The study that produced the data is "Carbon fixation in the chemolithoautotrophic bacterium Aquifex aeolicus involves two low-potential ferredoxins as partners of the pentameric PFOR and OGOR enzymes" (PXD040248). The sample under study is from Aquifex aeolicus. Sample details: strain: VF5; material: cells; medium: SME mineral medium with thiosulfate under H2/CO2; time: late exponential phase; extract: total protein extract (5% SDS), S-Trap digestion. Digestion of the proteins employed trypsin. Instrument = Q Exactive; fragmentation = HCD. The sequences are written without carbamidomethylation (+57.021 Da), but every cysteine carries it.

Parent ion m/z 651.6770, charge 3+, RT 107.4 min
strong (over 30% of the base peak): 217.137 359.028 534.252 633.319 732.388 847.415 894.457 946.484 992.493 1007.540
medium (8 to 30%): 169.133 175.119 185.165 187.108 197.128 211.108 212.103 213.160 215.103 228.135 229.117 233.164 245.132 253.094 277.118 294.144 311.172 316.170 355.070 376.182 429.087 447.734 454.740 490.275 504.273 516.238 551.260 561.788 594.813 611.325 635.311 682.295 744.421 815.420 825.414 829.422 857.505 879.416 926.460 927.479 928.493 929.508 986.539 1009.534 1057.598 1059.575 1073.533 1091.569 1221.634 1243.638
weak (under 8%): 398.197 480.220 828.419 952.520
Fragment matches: 169.133 (a2), 185.165 (internal LV-CO), 187.108 (internal VD-CO), 197.128 (b2), 213.160 (internal LV), 215.103 (internal VD), 376.182 (y4), 447.734 (b8^2), 504.273 (b9^2), 516.238 (y6-H2O), 534.252 (y6), 594.813 (y12^2), 611.325 (b11^2), 633.319 (y7), 732.388 (y8), 829.422 (y16^2), 847.415 (y9), 894.457 (b8), 927.479 (y18^2), 946.484 (y10), 1007.540 (b9), 1059.575 (y11), 1221.634 (b11)
Suggested sequence: VPVKDPEELVDVVGTGGDK
Assignment confidence: 0.99
Chemical formula: C85H141N21O31
Error: -0.5 ppm
Share of listed intensity explained: 50%
Taxon: Aquifex aeolicus
Neutral mass: 1952.009 Da
Residues whose order the peaks leave open: K4-E7, G14-T15, G16-K19